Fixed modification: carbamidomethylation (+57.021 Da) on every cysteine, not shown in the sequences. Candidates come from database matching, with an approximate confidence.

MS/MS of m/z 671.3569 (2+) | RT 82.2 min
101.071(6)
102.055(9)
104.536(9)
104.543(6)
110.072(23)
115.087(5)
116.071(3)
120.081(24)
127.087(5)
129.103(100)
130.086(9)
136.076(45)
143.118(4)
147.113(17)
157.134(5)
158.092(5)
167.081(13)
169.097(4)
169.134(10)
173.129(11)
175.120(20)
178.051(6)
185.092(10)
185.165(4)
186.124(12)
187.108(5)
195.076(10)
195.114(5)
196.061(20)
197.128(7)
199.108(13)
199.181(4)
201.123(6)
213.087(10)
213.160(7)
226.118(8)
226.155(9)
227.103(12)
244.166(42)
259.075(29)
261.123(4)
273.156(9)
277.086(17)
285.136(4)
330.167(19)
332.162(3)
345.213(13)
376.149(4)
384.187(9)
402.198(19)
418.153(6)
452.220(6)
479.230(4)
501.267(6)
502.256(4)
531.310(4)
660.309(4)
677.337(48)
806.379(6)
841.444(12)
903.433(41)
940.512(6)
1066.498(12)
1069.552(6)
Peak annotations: 102.055 -> imm. E, 120.081 -> imm. F, 129.103 -> y1-H2O, 130.086 -> y1-NH3, 136.076 -> imm. Y, 147.113 -> y1, 226.155 -> y2-H2O, 244.166 -> y2, 273.156 -> b3, 345.213 -> y3, 384.187 -> b4-H2O, 402.198 -> b4, 501.267 -> b5, 531.310 -> y5, 841.444 -> y7, 940.512 -> y8, 1069.552 -> y9
Interpretation: SGKEVFYSVTPK [99%]
Elemental formula: C62H96N14O19; Mass error: +1.2 ppm; Bond coverage: 7 of 11; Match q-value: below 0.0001; Protein: Winged helix DNA-binding domain protein (L490_2795, A0ABR4RJR9); Taxon: Bordetella bronchiseptica; Neutral mass: 1340.699 Da; Order taken from the database: S1-K3, F6-Y7, S8-V9
Looks chimeric with: EM[+15.9949]YPEPQNYR/2 at m/z 671.79, with 175.120 -> y1, 277.086 -> b2, 677.337 -> y5, 806.379 -> y6, 903.433 -> y7, 1066.498 -> y8

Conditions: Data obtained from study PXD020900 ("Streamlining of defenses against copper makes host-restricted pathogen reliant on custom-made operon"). The material is from Bordetella bronchiseptica. Recorded for this sample: material: cells; medium: Stainer-Scholte medium. Peptides were generated by digestion with trypsin. Measurements were performed with Q Exactive as the instrument.